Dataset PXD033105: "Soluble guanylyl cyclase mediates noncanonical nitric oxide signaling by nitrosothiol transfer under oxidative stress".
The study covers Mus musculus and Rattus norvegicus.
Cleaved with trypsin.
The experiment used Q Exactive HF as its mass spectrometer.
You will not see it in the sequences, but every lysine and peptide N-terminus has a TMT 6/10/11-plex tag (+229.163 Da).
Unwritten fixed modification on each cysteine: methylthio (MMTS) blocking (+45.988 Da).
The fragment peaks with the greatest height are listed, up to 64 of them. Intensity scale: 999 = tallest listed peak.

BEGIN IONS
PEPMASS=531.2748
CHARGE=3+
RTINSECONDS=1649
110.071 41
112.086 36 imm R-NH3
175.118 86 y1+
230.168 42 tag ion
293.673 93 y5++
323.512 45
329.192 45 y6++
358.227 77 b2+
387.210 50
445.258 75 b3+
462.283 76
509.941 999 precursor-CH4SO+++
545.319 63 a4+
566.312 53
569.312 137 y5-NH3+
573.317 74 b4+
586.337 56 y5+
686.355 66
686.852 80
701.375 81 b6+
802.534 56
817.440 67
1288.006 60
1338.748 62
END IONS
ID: GASQAGM(+15.99)SAPGTRR
Assignment confidence: 99%
Alternative assignments: none in contention
Mods: oxidation on M7
Chemical formula: C60[13C]4H111N22[15N]O22S
Monoisotopic mass: 1590.8099 Da
Bond coverage: 7 of 13
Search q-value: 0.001
Residues whose order the peaks leave open: G1-A2, A5-G6, M7-S8, P10-R13